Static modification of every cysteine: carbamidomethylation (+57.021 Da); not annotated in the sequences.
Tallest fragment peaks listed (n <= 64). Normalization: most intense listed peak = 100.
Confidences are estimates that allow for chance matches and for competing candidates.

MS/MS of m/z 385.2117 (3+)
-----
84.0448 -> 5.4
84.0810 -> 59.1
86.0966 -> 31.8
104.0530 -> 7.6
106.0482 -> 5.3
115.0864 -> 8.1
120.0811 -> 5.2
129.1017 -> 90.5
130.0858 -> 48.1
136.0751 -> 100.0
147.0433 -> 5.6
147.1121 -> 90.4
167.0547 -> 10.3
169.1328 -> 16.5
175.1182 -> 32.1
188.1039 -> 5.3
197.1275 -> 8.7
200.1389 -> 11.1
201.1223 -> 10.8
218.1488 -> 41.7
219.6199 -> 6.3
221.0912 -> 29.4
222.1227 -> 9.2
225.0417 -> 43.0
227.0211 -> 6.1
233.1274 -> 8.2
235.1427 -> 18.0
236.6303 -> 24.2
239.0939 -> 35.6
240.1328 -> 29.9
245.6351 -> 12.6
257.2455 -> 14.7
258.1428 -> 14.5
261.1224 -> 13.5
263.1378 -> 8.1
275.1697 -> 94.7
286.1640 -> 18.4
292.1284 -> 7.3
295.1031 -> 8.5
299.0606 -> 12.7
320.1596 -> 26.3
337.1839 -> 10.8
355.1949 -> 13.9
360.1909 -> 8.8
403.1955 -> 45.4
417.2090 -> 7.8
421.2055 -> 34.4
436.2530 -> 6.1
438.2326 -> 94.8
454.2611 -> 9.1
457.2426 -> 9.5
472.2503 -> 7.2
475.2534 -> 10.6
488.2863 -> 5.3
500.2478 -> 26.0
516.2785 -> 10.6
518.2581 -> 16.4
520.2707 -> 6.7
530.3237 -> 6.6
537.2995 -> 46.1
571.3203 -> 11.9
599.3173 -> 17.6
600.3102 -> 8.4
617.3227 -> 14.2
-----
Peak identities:
y(1) 147.1121
y(2) 218.1488
y(3) 275.1697
y(4) 438.2326
y(4) 2+ 219.6199
y(5) 537.2995
b(2) 258.1428
b(3) 421.2055
b(4) 518.2581
b(5) 617.3227
y(1)-H2O 129.1017
y(1)-NH3 130.0858
y(2)-H2O 200.1389
y(2)-NH3 201.1223
y(5)-NH3 520.2707
b(2)-H2O 240.1328
b(3)-H2O 403.1955
b(4)-H2O 500.2478
b(5)-H2O 599.3173
int. PV-CO 169.1328
int. PV 197.1275
int. YG 221.0912
int. YP-CO 233.1274
int. VY-CO 235.1427
int. YP 261.1224
int. VY 263.1378
int. YGA 292.1284
int. VYG 320.1596
int. YPV 360.1909
int. KYPV 488.2863
int. PVVYG 516.2785
immonium E-H2O 84.0448
immonium K-NH3 84.0810
immonium Y 136.0751
Ranked matches:
- EKYPVVYGAK | 0.99
Mods: none; Formula: C55H84N12O15; Explained intensity: 73%; Bond coverage: 8 of 9; Taxon: Nitrospira moscoviensis; Neutral mass: 1152.613 Da; Residues whose order the peaks leave open: E1-K2

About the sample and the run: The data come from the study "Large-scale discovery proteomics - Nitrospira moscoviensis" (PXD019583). Sample source (organism): Nitrospira moscoviensis. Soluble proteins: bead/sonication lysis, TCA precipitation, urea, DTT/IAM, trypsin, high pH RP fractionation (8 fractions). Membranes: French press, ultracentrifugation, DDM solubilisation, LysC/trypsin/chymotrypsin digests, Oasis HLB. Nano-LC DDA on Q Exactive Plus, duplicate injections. Sample details: run type: fraction series; strain: M-1; genome: NZ_CP011801.1; material: cells; medium: NOB mineral salts medium with nitrite; setting: membrane bioreactor, steady state; extract: soluble protein fraction, high pH reversed-phase fractionated; fraction: high pH fraction 3. The proteins were cleaved with trypsin.